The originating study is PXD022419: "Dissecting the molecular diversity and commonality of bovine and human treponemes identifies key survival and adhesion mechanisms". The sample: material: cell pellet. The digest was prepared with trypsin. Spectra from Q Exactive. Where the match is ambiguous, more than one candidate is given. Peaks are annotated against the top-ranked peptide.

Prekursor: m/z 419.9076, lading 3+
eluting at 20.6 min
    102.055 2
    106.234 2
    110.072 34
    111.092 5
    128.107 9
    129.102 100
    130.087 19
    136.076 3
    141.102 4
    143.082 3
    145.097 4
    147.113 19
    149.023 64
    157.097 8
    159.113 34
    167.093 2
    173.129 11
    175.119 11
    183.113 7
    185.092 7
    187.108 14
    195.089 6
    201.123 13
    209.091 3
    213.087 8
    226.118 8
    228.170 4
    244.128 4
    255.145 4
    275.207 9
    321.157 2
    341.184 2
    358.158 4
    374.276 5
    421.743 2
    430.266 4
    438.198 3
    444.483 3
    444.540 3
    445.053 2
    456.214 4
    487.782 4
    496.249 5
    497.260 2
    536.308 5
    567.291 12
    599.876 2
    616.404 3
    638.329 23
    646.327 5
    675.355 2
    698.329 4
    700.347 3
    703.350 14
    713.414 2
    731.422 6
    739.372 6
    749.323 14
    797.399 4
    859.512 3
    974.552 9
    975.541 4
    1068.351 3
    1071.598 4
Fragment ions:
y1+ +K: 147.113
y2+ +K: 275.207
y3+ +V: 374.276
y5+ +LE: 616.404
y6+ +D: 731.422
y7+ +K: 859.512
y7++: 430.266
y8+ +D: 974.552
y8++: 487.782
y9+ +P: 1071.598
y9++: 536.308
b2+ +VS: 187.108
y1-H2O+: 129.102
y1-NH3+: 130.087
y6-H2O+: 713.414
a2+: 159.113
internal PDK: 341.184
internal DLE: 358.158
immonium E: 102.055
Assignment: VSPDKDLEVKK (prob. 99%)
Protein: Major surface protein (FUT82_13720, A0AAE6IVI7)
Position in protein: 301-311
Measured neutral mass: 1256.701 Da
Probably co-isolated: VTAAASYR (2+), giving y1+ 175.119, b2+ 201.123, y4+ 496.249, y5+ 567.291, y6+ 638.329, y7+ 739.372